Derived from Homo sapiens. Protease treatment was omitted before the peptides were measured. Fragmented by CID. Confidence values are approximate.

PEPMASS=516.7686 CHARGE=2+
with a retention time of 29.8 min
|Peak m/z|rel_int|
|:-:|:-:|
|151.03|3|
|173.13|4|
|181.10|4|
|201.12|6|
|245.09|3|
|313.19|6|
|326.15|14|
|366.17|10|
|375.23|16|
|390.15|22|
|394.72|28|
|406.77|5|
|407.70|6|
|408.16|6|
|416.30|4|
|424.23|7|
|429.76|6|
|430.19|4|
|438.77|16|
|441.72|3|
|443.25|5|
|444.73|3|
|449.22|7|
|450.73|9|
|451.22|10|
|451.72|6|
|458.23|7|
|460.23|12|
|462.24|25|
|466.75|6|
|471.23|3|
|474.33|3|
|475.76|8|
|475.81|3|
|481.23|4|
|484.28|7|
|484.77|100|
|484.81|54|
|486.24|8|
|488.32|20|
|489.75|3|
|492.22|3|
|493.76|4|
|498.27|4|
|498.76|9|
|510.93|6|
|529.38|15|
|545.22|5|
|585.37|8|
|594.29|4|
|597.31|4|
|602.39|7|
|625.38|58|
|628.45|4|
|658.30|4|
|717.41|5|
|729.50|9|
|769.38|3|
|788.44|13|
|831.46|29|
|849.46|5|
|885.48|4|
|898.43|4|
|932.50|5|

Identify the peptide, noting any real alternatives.
M[Oxidation]PYHIRSI
Assignment confidence: confident
Next best: none

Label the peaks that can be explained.
b2-CH4SO (181.10); y2-H2O (201.12); b2 (245.09); y5++ (313.19); y3 (375.23); b3-H2O (390.15); y6++ (394.72); b6++ (407.70); b3 (408.16); y7++ (443.25); b7++ (451.22); precursor-CH4SO++ (484.77); y4 (488.32); b4 (545.22); y5 (625.38); b5 (658.30); y6 (788.44)
Likely interfering peptide: GVM[Oxidation]TVLIKR/2 at m/z 516.82, with y3 (416.30); y4 (529.38); y5 (628.45); y6 (729.50)